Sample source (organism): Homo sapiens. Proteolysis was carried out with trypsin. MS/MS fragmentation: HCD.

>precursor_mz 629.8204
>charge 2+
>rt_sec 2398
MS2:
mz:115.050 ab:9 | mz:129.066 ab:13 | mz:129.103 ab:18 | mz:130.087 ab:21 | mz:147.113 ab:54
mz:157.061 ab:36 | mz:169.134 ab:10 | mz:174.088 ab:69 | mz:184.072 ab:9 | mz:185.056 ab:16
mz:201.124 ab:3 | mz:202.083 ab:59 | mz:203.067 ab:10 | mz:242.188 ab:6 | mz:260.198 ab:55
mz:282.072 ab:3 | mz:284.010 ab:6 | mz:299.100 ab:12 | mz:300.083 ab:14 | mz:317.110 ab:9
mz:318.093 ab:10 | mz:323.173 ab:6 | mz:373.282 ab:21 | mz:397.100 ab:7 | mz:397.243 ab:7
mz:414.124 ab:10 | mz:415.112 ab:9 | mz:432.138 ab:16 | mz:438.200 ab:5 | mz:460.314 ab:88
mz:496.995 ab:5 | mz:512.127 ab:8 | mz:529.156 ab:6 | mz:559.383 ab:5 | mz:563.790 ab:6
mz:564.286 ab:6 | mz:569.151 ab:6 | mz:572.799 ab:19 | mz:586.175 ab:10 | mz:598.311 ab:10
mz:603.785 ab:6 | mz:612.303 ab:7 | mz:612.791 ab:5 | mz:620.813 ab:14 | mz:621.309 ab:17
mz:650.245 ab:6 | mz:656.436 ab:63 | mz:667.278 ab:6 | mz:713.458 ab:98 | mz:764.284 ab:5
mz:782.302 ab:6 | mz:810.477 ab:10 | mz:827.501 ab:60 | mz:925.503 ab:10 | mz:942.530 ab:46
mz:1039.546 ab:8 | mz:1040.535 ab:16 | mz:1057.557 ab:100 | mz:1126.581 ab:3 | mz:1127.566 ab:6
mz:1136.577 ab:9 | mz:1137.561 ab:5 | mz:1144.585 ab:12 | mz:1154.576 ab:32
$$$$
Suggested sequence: NSN[+0.9840]DNGPVSILK
Confidence: near certain
Next best: none in contention
Chemical formula: C52H87N15O21
Monoisotopic mass: 1257.6201 Da
Explained intensity: 83%
Bond coverage: 11 of 11
Ions assigned: y_10 1057.557; y_7 713.458; y_4 460.314; a_2 174.088; y_6 656.436; y_8 827.501; b_2 202.083; y_2 260.198; y_1 147.113; y_9 942.530; y_1-NH3 130.087; y_3 373.282; y_11^2 572.799; y_1-H2O 129.103; prec-NH3^2 621.309; y_10-NH3 1040.535; b_2-NH3 185.056; b_4 432.138; b_3-NH3 300.083; prec-H2O^2 620.813; y_11 1144.585; b_3-H2O 299.100; internal-SN[+0.9840] 203.067; b_4-H2O 414.124; internal-SN[+0.9840]D 318.093; y_8-NH3 810.477; y_9-NH3 925.503; b_6-NH3 586.175; b_2-H2O 184.072; b_4-NH3 415.112; b_3 317.110; y_10-H2O 1039.546; internal-PVSI 397.243; y_11-NH3^2 564.286; y_11-H2O^2 563.790; y_11-NH3 1127.566; b_5-NH3 529.156; y_2-H2O 242.188; b_8-NH3 782.302; y_5 559.383; internal-SI 201.124; y_11-H2O 1126.581